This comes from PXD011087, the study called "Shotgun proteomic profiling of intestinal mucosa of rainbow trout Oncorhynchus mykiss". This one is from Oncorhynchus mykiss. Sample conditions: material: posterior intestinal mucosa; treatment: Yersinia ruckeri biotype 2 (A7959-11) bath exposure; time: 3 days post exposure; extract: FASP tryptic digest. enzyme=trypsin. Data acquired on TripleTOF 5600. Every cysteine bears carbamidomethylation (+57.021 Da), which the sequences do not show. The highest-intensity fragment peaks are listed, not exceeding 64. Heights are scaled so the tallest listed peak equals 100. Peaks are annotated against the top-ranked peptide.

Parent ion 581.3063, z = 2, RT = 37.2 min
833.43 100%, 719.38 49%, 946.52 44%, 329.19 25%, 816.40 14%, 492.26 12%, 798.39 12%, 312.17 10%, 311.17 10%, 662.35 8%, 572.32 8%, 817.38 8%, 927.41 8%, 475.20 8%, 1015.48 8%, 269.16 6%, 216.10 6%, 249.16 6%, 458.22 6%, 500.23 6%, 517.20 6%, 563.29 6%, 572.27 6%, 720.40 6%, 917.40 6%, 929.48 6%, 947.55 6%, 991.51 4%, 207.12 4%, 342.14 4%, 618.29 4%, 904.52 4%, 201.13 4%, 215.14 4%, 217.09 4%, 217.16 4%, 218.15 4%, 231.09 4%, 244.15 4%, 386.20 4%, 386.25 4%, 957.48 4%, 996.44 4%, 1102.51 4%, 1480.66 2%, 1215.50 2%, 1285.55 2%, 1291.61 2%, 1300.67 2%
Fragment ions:
- b2+, 216.10
- b3-H2O+, 311.17
- y3-NH3+, 312.17
- y3+, 329.19
- y4+, 492.26
- y7+, 719.38
- b8-NH3+, 816.40
- b8+, 833.43
- y9-NH3+, 929.48
- y9+, 946.52
Assignment: NTINGGLYPGR - 0.90
PTMs: none
Monoisotopic mass: 1160.5938 Da
Precursor mass error: +3.6 ppm
Matched intensity: 58%
Bond coverage: 4 of 10
Precursor neutral mass: 1160.598 Da
Stretches of unproven order: N1-T2, I3-N4, G5-L7, P9-R11